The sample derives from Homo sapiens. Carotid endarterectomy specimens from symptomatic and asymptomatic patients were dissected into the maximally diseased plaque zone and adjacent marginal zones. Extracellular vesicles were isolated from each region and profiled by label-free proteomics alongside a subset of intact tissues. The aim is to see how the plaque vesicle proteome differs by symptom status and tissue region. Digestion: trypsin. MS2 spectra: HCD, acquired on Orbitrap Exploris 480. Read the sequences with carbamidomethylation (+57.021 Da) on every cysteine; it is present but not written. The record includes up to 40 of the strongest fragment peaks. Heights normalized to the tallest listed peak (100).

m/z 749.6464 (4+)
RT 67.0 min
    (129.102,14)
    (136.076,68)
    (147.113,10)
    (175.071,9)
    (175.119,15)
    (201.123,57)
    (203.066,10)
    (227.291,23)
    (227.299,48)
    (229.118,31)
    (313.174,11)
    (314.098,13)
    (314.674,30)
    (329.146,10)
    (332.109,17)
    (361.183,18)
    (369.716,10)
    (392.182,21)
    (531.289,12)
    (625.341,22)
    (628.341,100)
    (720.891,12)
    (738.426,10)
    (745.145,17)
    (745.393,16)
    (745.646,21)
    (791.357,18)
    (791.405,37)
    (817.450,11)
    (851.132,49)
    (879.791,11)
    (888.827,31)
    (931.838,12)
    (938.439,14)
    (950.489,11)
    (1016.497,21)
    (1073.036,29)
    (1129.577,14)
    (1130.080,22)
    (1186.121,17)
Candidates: {"DSEITSTRDELLSARDEILLLHQAAAK": "highly likely, 90%"}
Modifications: none; Theoretical neutral mass: 2994.5622 Da; Precursor error: -1.9 ppm; Share of listed intensity explained: 51%; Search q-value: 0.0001; From protein: Sarcolemmal membrane-associated protein (SLMAP, Q14BN4)
Assigned peaks: 201.123 (y2-NH3) | 851.132 (y23+++) | 888.827 (y24+++) | 1073.036 (b19++) | 1130.080 (b20++ isotope) | 625.341 (y6) | 1016.497 (b18++) | 745.646 (precursor-NH3++++ isotope) | 1186.121 (b21++) | 745.145 (precursor-H2O++++) | 332.109 (b3) | 745.393 (precursor-NH3++++) | 129.102 (y1-H2O) | 1129.577 (b20++) | 314.098 (b3-H2O) | 931.838 (y25+++) | 720.891 (y26++++) | 817.450 (y22+++) | 950.489 (b26+++) | 313.174 (y6++) | 203.066 (b2) | 147.113 (y1) | 738.426 (y7) | 369.716 (y7++) | 175.071 (a2)